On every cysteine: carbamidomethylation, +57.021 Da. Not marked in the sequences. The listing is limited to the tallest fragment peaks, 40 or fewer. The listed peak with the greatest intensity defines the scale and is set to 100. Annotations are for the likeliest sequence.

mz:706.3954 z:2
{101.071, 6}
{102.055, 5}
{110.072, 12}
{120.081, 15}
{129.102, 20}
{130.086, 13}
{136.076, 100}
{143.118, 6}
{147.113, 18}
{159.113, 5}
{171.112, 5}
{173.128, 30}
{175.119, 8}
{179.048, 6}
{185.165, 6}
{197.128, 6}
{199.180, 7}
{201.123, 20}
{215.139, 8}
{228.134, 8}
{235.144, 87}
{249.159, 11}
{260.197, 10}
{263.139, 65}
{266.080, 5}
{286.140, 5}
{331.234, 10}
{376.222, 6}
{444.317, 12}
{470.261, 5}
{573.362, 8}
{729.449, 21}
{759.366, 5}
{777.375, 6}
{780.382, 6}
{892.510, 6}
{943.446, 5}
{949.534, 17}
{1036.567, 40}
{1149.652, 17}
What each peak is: y1 (147.11); y2 (260.20); y3 (331.23); y4 (444.32); y5 (573.36); y7 (729.45); y8 (892.51); y9 (949.53); y10 (1036.57); y11 (1149.65); b2 (263.14); b3 (376.22); y1-H2O (129.10); y1-NH3 (130.09); a2 (235.14); LS-CO internal (173.13); LS internal (201.12); GVE internal (286.14); immonium E (102.06); immonium Y (136.08)
Leading candidate: VYLSGYGVELAIK
Probability: 0.99
PTMs: none | Monoisotopic mass: 1410.7759 Da | Precursor error: +0.3 ppm | Intensity explained: 78% | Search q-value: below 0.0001 | Protein match: UDP-glucose ceramide glucosyltransferase-like 1 (uggt1, A0A8C4EMN8) | Species: Dicentrarchus labrax | Stretches of unproven order: V1-Y2, G7-V8

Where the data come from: The sample was taken from Dicentrarchus labrax. The sample: material: liver; time: 85 days of feeding. Peptides were generated by digestion with trypsin. The spectra were recorded on Q Exactive.